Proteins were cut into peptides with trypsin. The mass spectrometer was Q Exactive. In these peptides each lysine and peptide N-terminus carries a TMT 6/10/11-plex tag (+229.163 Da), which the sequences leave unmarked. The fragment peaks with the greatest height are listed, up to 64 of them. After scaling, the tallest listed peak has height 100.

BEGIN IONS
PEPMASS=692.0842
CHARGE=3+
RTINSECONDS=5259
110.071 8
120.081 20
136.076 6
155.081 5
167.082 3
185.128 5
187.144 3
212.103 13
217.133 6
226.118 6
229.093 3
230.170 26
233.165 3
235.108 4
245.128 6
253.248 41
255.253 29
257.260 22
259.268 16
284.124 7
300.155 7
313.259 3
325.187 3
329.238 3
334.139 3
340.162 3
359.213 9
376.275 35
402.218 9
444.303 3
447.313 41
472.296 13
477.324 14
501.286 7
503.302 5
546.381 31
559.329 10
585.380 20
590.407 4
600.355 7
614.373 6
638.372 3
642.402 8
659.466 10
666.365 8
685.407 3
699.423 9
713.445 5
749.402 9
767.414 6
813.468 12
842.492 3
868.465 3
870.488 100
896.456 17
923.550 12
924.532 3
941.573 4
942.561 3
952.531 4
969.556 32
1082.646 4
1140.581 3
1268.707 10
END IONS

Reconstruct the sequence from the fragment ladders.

Precursor neutral mass is 2073.231 Da (m/z 692.0842, charge state 3+).

y series | from C-terminus | start H2O + H+ (19.018):
y1 376.275: +357.257 = K(+229.16)
y2 447.313: +71.038 = A
y3 546.381: +99.068 = V
y4 659.466: +113.085 = L/I
How far from the last y ion to MH+? 1414.77 = a gap of unknown composition

b series from the N-terminal end, starting value H+ (1.007):
b1 359.213: +358.206 = E with the terminal +229.16
b2 472.296: +113.083 = L/I
b3 585.380: +113.084 = L/I
b4 642.402: +57.022 = G
b5 699.423: +57.021 = G
b6 813.468: +114.045 = N
b7 870.488: +57.020 = G
b8 969.556: +99.068 = V
b9 1082.646: +113.090 = L/I
b 1268.707: +186.061 = tentatively W, or A + D, or E + G, order unknown

The complement of y 659.466 lies 147.07 from b 1268.707: F

Partial sequence: ELLGGNGVL[186.061]FLVAK. L = Leu or Ile.

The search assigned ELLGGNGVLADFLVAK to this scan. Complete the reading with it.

AD weighs 186.064, for the gap of 186.061.
Whole peptide: calculated 2073.224 Da, measured 2073.231.

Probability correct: 99%
Labelled peaks:
ion	m/z
Imm-F	120.081
int LA	185.128
int GGN	229.093
cleaved tag	230.170
int LAD	300.155
int ADF	334.139
b1+	359.213
y1+	376.275
a2+	444.303
y2+	447.313
b2+	472.296
y3+	546.381
b3+	585.380
b4+	642.402
y4+	659.466
b5+	699.423
b6+	813.468
a7+	842.492
b7+	870.488
b8-NH3+	952.531
b8+	969.556
b9+	1082.646
b11+	1268.707